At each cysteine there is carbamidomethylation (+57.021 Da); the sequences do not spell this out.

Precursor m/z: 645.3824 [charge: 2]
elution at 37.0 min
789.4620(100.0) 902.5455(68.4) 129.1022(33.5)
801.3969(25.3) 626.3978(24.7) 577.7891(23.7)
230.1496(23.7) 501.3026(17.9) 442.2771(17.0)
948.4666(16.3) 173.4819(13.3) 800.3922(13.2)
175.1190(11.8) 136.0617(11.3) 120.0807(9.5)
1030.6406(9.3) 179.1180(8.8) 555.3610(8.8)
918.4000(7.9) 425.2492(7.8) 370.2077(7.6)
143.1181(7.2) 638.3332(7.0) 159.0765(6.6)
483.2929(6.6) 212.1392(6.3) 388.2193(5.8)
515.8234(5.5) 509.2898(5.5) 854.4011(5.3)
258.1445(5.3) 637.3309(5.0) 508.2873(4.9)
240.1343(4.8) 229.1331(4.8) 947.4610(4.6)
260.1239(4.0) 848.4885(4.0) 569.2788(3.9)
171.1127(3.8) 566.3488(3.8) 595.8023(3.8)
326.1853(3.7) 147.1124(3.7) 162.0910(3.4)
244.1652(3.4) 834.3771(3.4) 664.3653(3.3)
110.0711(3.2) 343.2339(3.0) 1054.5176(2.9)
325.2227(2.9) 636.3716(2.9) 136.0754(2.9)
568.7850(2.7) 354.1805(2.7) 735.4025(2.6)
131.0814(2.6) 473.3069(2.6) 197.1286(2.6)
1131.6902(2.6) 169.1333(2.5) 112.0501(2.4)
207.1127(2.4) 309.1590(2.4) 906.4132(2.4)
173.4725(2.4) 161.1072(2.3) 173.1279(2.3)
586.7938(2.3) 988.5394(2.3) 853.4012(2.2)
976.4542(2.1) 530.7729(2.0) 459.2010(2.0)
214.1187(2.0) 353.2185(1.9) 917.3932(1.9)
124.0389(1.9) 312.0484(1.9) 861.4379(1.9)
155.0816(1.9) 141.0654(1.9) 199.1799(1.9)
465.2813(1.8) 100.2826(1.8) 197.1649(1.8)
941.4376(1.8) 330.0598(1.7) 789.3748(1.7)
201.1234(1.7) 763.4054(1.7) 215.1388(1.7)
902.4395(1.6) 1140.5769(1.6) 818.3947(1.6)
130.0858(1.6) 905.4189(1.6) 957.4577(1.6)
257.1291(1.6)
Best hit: SATKIYAIPGLR (confident, 99%)
Modifications: none
Chemical formula: C59H100N16O16
Error: -0.1 ppm
Explained intensity: 54%
Protein's organism: Alicyclobacillus acidoterrestris
Observed mass: 1288.750 Da
Residues whose order the peaks leave open: S1-A2, P9-L11
Fragment assignments: y7 = 789.4620 | y8 = 902.5455 | y6 = 626.3978 | internal-TK = 230.1496 | b5 = 501.3026 | y4 = 442.2771 | y1 = 175.1190 | y9 = 1030.6406 | y5 = 555.3610 | y4-NH3 = 425.2492 | b4-H2O = 370.2077 | internal-GL-CO = 143.1181 | b2 = 159.0765 | b5-H2O = 483.2929 | internal-TK-H2O = 212.1392 | b4 = 388.2193 | y9++ = 515.8234 | b3 = 260.1239 | b8 = 848.4885 | internal-GL = 171.1127 | y10++ = 566.3488 | b6 = 664.3653 | internal-TKI = 343.2339 | internal-TKI-H2O = 325.2227 | p-H2O++ = 636.3716 | imm(Y) = 136.0754 | b7 = 735.4025 | a2 = 131.0814 | a5 = 473.3069 | y10 = 1131.6902 | internal-PG = 155.0816 | b2-H2O = 141.0654

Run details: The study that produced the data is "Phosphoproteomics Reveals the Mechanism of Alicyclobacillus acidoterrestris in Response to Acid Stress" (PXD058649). Sample species: Alicyclobacillus acidoterrestris. The study asks how the juice-spoilage bacterium Alicyclobacillus acidoterrestris responds to acid stress at the level of protein phosphorylation. Log-phase cells were moved into medium at pH 2.0, 2.5, 3.0 or 4.0 (control) for 20 or 60 minutes and analysed by quantitative phosphoproteomics. Proteins were digested with trypsin. Fragmentation: HCD; instrument: Q Exactive HF.